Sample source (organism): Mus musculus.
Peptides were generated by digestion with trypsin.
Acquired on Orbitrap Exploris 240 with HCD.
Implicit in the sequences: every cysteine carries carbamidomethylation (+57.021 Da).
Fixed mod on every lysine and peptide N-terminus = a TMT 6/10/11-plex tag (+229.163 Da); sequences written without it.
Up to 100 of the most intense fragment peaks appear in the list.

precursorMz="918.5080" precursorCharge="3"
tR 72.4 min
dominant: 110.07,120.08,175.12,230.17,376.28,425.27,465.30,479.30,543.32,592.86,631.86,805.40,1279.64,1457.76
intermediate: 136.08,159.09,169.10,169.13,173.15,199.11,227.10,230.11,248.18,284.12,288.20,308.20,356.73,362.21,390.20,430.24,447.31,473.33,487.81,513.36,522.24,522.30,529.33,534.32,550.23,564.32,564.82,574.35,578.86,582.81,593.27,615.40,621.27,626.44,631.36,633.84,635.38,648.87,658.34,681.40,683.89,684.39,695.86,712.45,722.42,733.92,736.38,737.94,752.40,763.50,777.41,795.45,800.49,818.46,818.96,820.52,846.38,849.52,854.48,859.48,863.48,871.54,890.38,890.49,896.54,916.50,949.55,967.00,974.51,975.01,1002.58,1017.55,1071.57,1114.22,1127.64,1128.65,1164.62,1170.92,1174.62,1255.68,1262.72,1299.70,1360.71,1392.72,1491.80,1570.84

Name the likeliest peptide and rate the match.
KFDLGQDVIDFTGHSLALYR
Confidence: almost certain

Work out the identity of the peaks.
imm H at 110.07 | imm F at 120.08 | imm Y at 136.08 | y1 at 175.12 | cleaved tag at 230.17 | b3++ at 425.27 | y7++ at 430.24 | y4 at 522.30 | b6++ at 574.35 | y10++ at 582.81 | b7++ at 631.86 | y5 at 635.38 | b8++ at 681.40 | y6 at 722.42 | b9++ at 737.94 | b10++ at 795.45 | b3 at 849.52 | y7 at 859.48 | y8 at 916.50 | y9 at 1017.55 | y10 at 1164.62 | b7 at 1262.72 | y11 at 1279.64 | y12 at 1392.72 | y13 at 1491.80

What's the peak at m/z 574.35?
m/z 574.35 = b6++; the first 6 residues (KFDLGQ), charge 2+.

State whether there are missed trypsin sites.
Yes, 1; the enzyme did not cut after K1.

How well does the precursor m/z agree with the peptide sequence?
Against the calculated m/z of 918.5057, the error is +2.5 ppm.

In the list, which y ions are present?
y1, y4, y5, y6, y7, y8, y9, y10, y11, y12 and y13.